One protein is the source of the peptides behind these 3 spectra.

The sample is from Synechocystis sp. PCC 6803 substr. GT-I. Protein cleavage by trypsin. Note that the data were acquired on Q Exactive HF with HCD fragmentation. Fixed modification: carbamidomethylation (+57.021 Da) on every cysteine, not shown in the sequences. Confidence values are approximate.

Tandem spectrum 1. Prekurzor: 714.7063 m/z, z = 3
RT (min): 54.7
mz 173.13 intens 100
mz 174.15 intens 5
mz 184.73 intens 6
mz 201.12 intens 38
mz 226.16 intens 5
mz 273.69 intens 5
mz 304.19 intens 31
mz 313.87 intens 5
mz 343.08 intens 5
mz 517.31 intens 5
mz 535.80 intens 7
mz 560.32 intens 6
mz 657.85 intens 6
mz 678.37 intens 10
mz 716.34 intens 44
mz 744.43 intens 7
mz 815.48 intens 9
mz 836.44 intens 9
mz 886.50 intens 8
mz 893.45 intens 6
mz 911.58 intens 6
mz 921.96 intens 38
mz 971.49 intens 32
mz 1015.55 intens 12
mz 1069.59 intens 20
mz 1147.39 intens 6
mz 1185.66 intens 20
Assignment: SIVGDGALDEGLEAALNKVDR
How sure: firm, 99%
Peak assignments: 517.31 is y4, 744.43 is y6, 815.48 is y7, 886.50 is y8, 1015.55 is y9, 1185.66 is y11, 657.85 is y12 2+, 893.45 is y17 2+, 921.96 is y18 2+, 971.49 is y19 2+, 201.12 is b2, 173.13 is a2

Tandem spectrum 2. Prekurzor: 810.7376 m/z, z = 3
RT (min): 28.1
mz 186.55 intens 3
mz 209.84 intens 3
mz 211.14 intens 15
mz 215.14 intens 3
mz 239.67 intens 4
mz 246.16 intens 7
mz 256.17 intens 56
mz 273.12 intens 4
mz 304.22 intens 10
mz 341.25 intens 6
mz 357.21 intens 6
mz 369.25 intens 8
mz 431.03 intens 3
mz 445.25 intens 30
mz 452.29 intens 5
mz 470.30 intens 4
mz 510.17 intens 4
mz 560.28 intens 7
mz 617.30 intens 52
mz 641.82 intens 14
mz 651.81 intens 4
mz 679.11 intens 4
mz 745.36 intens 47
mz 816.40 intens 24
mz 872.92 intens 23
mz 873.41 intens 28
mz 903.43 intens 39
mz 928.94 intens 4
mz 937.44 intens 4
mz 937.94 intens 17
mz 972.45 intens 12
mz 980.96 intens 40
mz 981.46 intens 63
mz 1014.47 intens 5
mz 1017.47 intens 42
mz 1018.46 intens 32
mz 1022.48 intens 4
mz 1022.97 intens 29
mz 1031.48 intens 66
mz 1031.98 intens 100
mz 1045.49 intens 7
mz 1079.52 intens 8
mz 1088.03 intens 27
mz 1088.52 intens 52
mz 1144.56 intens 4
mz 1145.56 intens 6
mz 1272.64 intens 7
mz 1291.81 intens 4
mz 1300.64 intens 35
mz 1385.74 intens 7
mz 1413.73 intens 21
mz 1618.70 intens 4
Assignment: AAILTSEGQRDSAINSAQGDAQAR
How sure: firm, 99%
Peak assignments: 246.16 is y2, 445.25 is y4, 560.28 is y5, 617.30 is y6, 745.36 is y7, 816.40 is y8, 903.43 is y9, 1017.47 is y10, 872.92 is y17 2+, 937.44 is y18 2+, 980.96 is y19 2+, 1031.48 is y20 2+, 1088.03 is y21 2+, 1144.56 is y22 2+, 256.17 is b3, 369.25 is b4, 470.30 is b5, 1300.64 is b13, 1413.73 is b14, 972.45 is y19-NH3 2+, 1022.48 is y20-H2O 2+, 1022.97 is y20-NH3 2+, 1079.52 is y21-NH3 2+, 452.29 is b5-H2O, 641.82 is b13-H2O 2+, 341.25 is a4, 1385.74 is a14, 215.14 is LT internal, 273.12 is NSA internal, 981.46 is y19 2+ isotope, 1031.98 is y20 2+ isotope, 1088.52 is y21 2+ isotope

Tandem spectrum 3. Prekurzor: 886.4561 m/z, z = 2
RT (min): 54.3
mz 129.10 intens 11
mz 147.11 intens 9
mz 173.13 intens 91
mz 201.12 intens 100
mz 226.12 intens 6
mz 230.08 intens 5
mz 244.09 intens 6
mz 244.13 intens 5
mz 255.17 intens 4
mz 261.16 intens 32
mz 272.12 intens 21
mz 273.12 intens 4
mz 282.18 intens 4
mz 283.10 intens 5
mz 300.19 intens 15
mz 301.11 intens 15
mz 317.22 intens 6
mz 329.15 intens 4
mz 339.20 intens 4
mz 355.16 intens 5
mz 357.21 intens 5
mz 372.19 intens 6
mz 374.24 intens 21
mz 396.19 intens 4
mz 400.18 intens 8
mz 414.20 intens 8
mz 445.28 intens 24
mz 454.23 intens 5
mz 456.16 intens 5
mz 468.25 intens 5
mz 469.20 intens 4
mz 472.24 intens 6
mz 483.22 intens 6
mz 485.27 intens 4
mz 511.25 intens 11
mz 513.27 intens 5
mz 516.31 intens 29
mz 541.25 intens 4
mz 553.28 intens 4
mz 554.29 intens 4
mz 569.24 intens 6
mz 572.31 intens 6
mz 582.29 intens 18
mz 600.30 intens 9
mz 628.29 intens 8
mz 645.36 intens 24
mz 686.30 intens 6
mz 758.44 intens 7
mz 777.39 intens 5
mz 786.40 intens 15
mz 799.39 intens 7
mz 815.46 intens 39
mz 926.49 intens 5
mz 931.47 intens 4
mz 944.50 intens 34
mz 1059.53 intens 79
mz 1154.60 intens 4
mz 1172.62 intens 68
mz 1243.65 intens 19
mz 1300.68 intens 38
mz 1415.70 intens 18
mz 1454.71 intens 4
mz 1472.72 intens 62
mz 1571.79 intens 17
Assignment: SIVGDGALDEGLEAALNK
How sure: firm, 99%
Peak assignments: 147.11 is y1, 261.16 is y2, 374.24 is y3, 445.28 is y4, 516.31 is y5, 645.36 is y6, 758.44 is y7, 815.46 is y8, 944.50 is y9, 1059.53 is y10, 1172.62 is y11, 1243.65 is y12, 1300.68 is y13, 1415.70 is y14, 1472.72 is y15, 1571.79 is y16, 786.40 is y16 2+, 201.12 is b2, 300.19 is b3, 357.21 is b4, 472.24 is b5, 600.30 is b7, 129.10 is y1-H2O, 244.13 is y2-NH3, 926.49 is y9-H2O, 1154.60 is y11-H2O, 1454.71 is y15-H2O, 777.39 is y16-H2O 2+, 282.18 is b3-H2O, 339.20 is b4-H2O, 454.23 is b5-H2O, 511.25 is b6-H2O, 582.29 is b7-H2O, 173.13 is a2, 572.31 is a7, 230.08 is GDG internal, 244.09 is DGA internal, 272.12 is VGD internal, 301.11 is GDGA internal, 329.15 is VGDG internal

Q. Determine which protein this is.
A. Uncharacterized protein slr1128 (slr1128, P72655).

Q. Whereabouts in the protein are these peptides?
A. AAILTSEGQRDSAINSAQGDAQAR (184-207), SIVGDGALDEGLEAALNK (297-314), SIVGDGALDEGLEAALNKVDR (297-317).

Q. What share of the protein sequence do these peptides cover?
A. Of 321 residues, they cover 45 (14%).